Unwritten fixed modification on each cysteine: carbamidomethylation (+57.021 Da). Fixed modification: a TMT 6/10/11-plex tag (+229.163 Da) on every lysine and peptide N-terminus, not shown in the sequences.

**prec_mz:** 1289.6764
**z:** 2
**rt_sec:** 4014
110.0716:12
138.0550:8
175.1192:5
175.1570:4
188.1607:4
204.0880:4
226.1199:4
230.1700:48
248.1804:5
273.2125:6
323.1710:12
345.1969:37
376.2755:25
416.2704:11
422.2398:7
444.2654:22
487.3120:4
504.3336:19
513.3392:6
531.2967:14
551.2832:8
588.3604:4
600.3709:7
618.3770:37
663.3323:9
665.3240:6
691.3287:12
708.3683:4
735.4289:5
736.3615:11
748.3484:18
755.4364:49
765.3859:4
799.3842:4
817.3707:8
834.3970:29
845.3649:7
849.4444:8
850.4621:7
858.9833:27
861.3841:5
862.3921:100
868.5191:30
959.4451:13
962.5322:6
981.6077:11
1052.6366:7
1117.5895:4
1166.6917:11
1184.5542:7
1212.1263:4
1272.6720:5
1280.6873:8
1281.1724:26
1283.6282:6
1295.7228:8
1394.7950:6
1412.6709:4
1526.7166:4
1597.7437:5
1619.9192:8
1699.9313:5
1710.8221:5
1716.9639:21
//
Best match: DVSCGNPPQVENAIIHNQK, high
Molecular formula: C104[13C]8H182N30[15N]2O35S
Explained intensity: 86%
Bond coverage: 17 of 18
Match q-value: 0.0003
Protein: Complement factor H (CFH, Q28085)
Residues: 1053-1071
Organism: Bos taurus
Observed mass: 2577.338 Da
Peak identities: immonium H 110.0716, internal PQ 226.1199, whole tag 230.1700, internal PPQ 323.1710, b1 345.1969, y1 376.2755, a2 416.2704, internal PPQV 422.2398, b2 444.2654, y2-NH3 487.3120, y2 504.3336, b3 531.2967, internal PPQVE 551.2832, y3-H2O 600.3709, y3 618.3770, a4 663.3323, internal PPQVEN 665.3240, b4 691.3287, b5 748.3484, y4 755.4364, a6 834.3970, b6-NH3 845.3649, y13-NH3++ 850.4621, y13++ 858.9833, b6 862.3921, y5 868.5191, b7 959.4451, y6 981.6077, y7 1052.6366, y18++ 1117.5895, y8 1166.6917, b9 1184.5542, parent-NH3++ 1281.1724, b10 1283.6282, y9 1295.7228, y10 1394.7950, b11 1412.6709, b12 1526.7166, b13 1597.7437, y12 1619.9192, y13-NH3 1699.9313, b14 1710.8221, y13 1716.9639

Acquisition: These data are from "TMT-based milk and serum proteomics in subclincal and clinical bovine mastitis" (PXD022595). Species sampled: Bos taurus. Conditions of this sample: material: serum. Proteolytic enzyme: trypsin. The instrument used was Q Exactive.